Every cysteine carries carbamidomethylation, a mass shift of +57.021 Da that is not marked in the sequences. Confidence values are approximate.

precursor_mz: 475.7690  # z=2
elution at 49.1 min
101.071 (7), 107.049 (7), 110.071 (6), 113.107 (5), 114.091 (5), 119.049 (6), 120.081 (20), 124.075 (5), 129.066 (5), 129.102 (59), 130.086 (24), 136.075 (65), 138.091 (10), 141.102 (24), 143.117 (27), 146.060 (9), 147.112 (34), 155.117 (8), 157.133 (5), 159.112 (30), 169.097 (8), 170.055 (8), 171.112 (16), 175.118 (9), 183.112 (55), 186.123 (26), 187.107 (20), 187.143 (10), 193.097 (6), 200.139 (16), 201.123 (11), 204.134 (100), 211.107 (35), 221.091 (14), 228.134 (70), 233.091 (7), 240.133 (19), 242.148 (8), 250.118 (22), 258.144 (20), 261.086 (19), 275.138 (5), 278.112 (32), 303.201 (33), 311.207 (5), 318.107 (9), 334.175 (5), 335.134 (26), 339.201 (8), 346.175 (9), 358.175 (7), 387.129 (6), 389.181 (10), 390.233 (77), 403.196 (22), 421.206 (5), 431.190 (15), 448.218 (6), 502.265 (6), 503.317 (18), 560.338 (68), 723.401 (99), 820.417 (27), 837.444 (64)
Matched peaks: 147.112 y1; 204.134 y2; 303.201 y3; 390.233 y4; 503.317 y5; 560.338 y6; 723.401 y7; 837.444 y8; 228.134 b2; 448.218 b4; 129.102 y1-H2O; 130.086 y1-NH3; 186.123 y2-H2O; 187.107 y2-NH3; 820.417 y8-NH3; 211.107 b2-NH3; 431.190 b4-NH3; 200.139 a2; 143.117 internal GI-CO; 171.112 internal GI; 183.112 internal IS-H2O; 193.097 internal YG-CO; 201.123 internal IS; 221.091 internal YG; 240.133 internal GIS-H2O; 250.118 internal NY-CO; 258.144 internal GIS; 278.112 internal NY; 334.175 internal YGI; 335.134 internal NYG; 421.206 internal YGIS; 136.075 imm(Y)
Matches:
* INYGISVGK: 0.99
Molecular formula: C43H71N11O13
Matched intensity: 79%
Protein: Pyruvate kinase (Bma-pyk-1, A0A0K0JAY7)
Protein's organism: Brugia malayi
Neutral mass: 949.523 Da

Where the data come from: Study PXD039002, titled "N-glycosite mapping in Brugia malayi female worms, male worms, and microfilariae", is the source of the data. Source species: Brugia malayi. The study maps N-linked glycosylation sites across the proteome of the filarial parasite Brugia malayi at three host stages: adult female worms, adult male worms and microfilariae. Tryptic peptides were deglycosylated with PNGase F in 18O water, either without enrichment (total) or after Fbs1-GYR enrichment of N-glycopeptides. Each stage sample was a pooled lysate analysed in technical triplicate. Sample conditions: material: microfilariae; time: microfilariae; treatment: PNGase F deglycosylation in 18O water; extract: total tryptic peptides (no enrichment). Digested with trypsin. Peptides were fragmented with HCD and the spectra were recorded on Q Exactive.